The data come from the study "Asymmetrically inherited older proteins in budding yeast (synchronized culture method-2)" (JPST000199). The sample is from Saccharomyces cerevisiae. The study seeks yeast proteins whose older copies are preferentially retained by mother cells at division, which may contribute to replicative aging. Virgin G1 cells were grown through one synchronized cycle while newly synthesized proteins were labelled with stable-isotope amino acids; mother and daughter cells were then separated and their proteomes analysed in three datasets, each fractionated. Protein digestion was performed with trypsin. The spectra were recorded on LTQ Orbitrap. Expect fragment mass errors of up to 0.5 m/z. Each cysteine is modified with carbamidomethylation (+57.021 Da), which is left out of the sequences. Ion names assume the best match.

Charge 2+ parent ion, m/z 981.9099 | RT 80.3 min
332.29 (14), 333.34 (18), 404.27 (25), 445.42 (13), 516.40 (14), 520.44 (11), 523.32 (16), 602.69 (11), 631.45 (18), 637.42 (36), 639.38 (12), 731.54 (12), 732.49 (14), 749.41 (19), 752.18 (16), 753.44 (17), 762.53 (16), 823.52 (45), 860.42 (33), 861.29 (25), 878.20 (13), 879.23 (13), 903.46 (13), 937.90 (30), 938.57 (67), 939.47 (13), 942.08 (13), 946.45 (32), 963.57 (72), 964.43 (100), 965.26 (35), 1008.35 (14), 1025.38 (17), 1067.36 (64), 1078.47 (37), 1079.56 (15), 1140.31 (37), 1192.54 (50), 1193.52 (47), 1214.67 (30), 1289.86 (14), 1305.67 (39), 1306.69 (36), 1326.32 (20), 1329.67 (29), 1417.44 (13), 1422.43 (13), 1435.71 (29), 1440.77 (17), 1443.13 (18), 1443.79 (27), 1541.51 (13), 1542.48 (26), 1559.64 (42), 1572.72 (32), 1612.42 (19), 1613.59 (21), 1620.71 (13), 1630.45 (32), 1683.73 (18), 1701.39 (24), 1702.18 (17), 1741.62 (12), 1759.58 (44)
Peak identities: 523.32 [y(5)], 637.42 [y(6) +N], 823.52 [y(7) +W], 938.57 [y(8) +D], 1214.67 [y(10) +FE], 1329.67 [y(11) +D], 1443.79 [y(12) +N], 1572.72 [y(13) +E], 749.41 [b(6)], 1025.38 [b(8) +FE], 1140.31 [b(9) +D], 1683.73 [y(14)-18], 879.23 [b(7)-17], 1008.35 [b(8)-17], 939.47 [y(8) isotope]
First choice: TCEENDFEDWNLAEGK(+6)
Probability: 99%
Molecular formula: C76[13C]6H117N21O33S
Mass error: +0.4 ppm
Share of listed intensity explained: 25%
Cleavages seen: 8 of 15
Protein match: Vacuolar protein sorting/targeting protein VPS10 (PEP1, P32319)
Residues: 598-613
Taxon: Saccharomyces cerevisiae
Observed mass: 1961.805 Da
Order not fixed by the main ion series: T1-E3, F7-E8, L12-K16